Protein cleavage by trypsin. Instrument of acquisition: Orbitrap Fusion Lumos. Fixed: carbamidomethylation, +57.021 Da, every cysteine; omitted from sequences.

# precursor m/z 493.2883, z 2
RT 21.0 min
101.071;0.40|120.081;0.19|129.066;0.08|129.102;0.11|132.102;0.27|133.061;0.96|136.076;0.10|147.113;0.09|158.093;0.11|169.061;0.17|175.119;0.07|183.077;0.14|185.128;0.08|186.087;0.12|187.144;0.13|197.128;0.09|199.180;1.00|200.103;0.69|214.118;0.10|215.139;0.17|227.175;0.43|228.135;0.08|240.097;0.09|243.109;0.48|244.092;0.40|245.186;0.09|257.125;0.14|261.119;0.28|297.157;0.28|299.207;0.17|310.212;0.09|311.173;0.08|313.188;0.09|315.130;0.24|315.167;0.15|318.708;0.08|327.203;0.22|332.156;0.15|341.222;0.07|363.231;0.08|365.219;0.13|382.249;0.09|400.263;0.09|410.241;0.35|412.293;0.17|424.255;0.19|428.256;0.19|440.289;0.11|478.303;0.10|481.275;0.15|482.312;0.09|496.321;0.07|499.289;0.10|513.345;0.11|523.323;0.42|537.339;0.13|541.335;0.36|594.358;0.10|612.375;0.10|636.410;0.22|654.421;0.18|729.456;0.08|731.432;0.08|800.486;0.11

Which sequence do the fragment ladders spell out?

The precursor is at m/z 493.2883, its charge is 2+, and its neutral mass is 984.562 Da.

From a start of water plus a proton (19.018), the y ions read from the C-terminal end:
y(n) 133.061: +114.043 = a gap consistent with N, or G + G
y(n) 261.119: +128.058 = Q
y(n) 332.156: +71.037 = A
How far from the last y ion to MH+? 653.41 = an unresolved gap

b ladder, starting at 1.007 for a proton, read from the N-terminus:
b2 227.175: +226.168 = a gap consistent with L/I + L/I
b(n) 341.222: +114.047 = a gap consistent with N, or G + G
b(n) 440.289: +99.067 = V
b(n) 541.335: +101.046 = T
b(n) 654.421: +113.086 = L/I

These steps get as far as (226.168 Da)(114.047 Da)VTLAQ(114.043 Da), leaving the gaps open. I and L are not distinguished.

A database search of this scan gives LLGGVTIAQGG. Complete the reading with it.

LL weighs 226.168, for the gap of 226.168.
GG weighs 114.043, for the gap of 114.047.
GG weighs 114.043, for the gap of 114.043.
Its calculated mass is 984.560 Da, and the precursor gives 984.562.

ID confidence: 0.99
Peaks accounted for: 133.061: y2, 261.119: y3, 332.156: y4, 227.175: b2, 341.222: b4, 440.289: b5, 541.335: b6, 654.421: b7, 243.109: y3-H2O, 244.092: y3-NH3, 315.130: y4-NH3, 523.323: b6-H2O, 636.410: b7-H2O, 199.180: a2, 412.293: a5, 214.118: internal GGV, 228.135: internal LGG, 257.125: internal AQG, 313.188: internal IAQ, 315.167: internal GGVT, 327.203: internal LGGV, 101.071: Q immonium